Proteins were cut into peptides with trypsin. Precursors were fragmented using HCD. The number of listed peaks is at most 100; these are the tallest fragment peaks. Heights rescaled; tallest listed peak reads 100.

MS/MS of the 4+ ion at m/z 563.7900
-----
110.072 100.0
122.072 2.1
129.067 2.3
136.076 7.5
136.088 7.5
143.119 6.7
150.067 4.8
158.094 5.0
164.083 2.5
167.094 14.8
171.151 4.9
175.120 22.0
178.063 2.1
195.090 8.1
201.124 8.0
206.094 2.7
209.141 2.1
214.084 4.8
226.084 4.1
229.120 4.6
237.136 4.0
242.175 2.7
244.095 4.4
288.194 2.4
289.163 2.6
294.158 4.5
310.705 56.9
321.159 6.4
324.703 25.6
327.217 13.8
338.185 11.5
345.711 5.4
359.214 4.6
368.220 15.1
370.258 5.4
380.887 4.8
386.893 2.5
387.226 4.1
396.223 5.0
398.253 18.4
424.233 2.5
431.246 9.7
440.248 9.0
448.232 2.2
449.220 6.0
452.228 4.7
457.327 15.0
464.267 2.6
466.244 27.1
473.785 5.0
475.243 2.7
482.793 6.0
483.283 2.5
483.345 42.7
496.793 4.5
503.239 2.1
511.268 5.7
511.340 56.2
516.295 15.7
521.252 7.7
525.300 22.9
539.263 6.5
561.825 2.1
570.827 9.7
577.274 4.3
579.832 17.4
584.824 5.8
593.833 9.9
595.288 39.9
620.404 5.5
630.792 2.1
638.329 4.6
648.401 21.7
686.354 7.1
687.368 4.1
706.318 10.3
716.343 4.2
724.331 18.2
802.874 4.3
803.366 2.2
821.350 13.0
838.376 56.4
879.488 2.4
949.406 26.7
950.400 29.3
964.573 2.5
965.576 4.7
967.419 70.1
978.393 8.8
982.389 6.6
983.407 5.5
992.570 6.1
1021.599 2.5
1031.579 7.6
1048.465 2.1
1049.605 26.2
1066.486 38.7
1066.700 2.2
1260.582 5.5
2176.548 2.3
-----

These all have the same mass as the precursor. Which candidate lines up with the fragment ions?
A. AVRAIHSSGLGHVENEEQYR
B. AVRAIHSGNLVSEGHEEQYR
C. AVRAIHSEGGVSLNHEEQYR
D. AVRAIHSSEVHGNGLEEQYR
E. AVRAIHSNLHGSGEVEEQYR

AVRAIHSSGLGHVENEEQYR, labeled A.

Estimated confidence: 99%
Peak identities:
* 110.072 = immonium H
* 136.076 = immonium Y
* 143.119 = a(2)
* 158.094 = y(1)-NH3
* 167.094 = internal GH-CO
* 175.120 = y(1)
* 195.090 = internal GH
* 201.124 = internal VE-CO
* 209.141 = internal HV-CO
* 226.084 = internal EN-H2O
* 229.120 = internal VE
* 237.136 = internal HV
* 244.095 = internal EN
* 294.158 = internal GHV
* 321.159 = y(2)-NH3
* 324.703 = b(6)++
* 327.217 = b(3)
* 338.185 = y(2)
* 359.214 = b(7)-H2O++
* 368.220 = b(7)++
* 370.258 = a(4)
* 396.223 = b(12)+++
* 398.253 = b(4)
* 431.246 = b(9)-H2O++
* 440.248 = b(9)++
* 448.232 = y(3)-H2O
* 449.220 = y(3)-NH3
* 466.244 = y(3)
* 483.345 = a(5)
* 496.793 = b(10)++
* 511.340 = b(5)
* 516.295 = b(11)-H2O++
* 525.300 = b(11)++
* 577.274 = y(4)-H2O
* 584.824 = b(12)-H2O++
* 593.833 = b(12)++
* 595.288 = y(4)
* 620.404 = a(6)
* 630.792 = y(10)++
* 648.401 = b(6)
* 706.318 = y(5)-H2O
* 724.331 = y(5)
* 802.874 = y(14)++
* 821.350 = y(6)-NH3
* 838.376 = y(6)
* 879.488 = b(9)
* 949.406 = y(7)-H2O
* 950.400 = y(7)-NH3
* 964.573 = a(10)
* 967.419 = y(7)
* 992.570 = b(10)
* 1031.579 = b(11)-H2O
* 1066.486 = y(8)
* 1260.582 = y(10)